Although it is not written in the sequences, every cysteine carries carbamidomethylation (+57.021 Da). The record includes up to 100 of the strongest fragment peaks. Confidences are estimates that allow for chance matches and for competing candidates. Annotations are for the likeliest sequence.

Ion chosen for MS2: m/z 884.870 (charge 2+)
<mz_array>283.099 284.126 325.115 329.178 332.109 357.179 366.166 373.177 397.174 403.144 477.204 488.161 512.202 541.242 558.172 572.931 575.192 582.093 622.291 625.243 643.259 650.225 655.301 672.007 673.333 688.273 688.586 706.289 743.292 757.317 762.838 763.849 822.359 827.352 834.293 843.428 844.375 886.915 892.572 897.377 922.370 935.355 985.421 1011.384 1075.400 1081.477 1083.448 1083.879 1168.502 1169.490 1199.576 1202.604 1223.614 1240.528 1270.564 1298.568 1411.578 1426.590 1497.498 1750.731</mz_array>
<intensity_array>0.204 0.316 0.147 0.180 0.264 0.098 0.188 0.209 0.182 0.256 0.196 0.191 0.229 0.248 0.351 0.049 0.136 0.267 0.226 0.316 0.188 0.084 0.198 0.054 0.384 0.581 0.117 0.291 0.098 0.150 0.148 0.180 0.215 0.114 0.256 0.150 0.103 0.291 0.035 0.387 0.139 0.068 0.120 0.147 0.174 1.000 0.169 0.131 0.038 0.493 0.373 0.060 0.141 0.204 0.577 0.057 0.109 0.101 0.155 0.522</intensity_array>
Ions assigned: internal-LN(+0.98)GA 357.179, b5-H2O 512.202, y10²⁺ 541.242, internal-PGGCYD 650.225, b7 688.273, y14²⁺ 706.289, y6 743.292, y15²⁺ 762.838, y8 897.377, y10 1081.477, b12 1083.448, y11 1168.502, y14 1411.578
Suggested sequence: EDLN(+0.98)GASPSPGGCYDTK
Confidence: very low
Not ruled out: nothing close
Neutral mass: 1767.725 Da

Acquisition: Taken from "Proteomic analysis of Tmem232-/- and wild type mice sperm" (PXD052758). The origin of the sample is Mus musculus. Sample conditions: material: sperm from caudal epididymis; time: 8 weeks old; multiplexed genotypes: Tmem232 knockout and wild type. Proteolysis was carried out with trypsin. The instrument in this experiment was timsTOF Pro. The peak lists were processed by MaxQuant, which moves fragments of known charge to their 1+ m/z.